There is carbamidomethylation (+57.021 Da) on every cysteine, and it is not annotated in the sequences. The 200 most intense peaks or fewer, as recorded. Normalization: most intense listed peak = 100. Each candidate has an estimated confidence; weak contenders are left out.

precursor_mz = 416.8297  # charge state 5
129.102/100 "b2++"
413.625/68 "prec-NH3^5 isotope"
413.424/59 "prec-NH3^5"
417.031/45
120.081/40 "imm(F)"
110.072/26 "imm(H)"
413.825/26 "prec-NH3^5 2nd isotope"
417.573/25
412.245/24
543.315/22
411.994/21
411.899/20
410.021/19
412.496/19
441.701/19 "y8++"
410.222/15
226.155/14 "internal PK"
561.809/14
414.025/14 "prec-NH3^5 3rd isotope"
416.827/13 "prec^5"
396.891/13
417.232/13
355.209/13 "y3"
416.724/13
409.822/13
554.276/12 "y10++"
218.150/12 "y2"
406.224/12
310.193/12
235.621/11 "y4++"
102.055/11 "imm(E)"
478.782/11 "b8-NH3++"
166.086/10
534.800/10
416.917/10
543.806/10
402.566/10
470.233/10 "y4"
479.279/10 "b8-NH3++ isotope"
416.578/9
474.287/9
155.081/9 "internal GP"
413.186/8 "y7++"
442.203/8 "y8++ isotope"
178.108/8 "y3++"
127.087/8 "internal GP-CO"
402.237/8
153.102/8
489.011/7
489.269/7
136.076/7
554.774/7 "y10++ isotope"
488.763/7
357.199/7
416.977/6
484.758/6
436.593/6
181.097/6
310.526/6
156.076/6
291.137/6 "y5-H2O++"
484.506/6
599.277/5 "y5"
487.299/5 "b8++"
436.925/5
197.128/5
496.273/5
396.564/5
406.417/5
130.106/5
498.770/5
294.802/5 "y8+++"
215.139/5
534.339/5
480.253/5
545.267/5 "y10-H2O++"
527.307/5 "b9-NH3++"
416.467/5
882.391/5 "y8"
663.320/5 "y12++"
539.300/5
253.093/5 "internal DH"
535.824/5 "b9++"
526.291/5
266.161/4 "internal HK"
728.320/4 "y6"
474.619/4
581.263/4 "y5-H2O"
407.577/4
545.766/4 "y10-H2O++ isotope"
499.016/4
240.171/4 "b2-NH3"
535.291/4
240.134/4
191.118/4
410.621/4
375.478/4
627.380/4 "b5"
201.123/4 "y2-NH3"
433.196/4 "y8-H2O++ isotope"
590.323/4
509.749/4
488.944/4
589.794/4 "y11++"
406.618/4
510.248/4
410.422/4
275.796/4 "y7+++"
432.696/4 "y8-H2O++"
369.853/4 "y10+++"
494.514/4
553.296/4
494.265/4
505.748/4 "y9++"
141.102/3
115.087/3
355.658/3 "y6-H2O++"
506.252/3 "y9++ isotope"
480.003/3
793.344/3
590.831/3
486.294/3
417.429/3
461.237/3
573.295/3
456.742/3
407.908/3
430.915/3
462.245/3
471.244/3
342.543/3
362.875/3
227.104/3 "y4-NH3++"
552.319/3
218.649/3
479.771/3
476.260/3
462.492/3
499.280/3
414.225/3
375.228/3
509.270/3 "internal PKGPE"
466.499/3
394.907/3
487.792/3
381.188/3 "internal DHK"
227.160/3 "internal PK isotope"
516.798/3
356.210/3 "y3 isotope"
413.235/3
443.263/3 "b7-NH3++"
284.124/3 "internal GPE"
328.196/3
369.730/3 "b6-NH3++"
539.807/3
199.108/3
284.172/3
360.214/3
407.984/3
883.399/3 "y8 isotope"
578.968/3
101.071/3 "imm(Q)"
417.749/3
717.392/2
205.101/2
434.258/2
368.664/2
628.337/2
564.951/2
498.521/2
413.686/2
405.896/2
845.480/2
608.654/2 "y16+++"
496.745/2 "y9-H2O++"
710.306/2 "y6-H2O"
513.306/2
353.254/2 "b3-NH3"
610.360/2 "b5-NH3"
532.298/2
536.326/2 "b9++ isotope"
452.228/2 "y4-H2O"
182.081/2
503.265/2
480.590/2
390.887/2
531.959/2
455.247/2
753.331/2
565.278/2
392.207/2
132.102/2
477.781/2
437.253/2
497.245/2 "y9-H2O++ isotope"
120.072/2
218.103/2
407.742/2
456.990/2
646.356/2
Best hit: KKLQEKFAPKGPEEDHKA (0.99)
Molecular formula: C93H150N26O28
Calculated monoisotopic mass: 2079.1113 Da
Error: +0.4 ppm
Matched intensity: 47%
Protein match: Ubiquinol-cytochrome c reductase complex assembly factor 2 (UQCC2, Q9BRT2)
Protein positions: 109-126
Organism: Homo sapiens

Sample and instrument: This one is from Homo sapiens. Sarkosyl-insoluble filaments, HFIP disassembly, urea, reduction/alkylation, chymotrypsin digestion, STAGE-tip fractionation (5-60% MeCN), nanoLC C18, Q Exactive Plus, DDA top15. The sample: material: prefrontal cortex, sarkosyl-insoluble filament extract; clinical group: FTLD-TDP type C; extract: sarkosyl-insoluble, chymotrypsin digest; fraction: 2. Enzyme: chymotrypsin. Precursors were fragmented using HCD; instrument: Q Exactive Plus.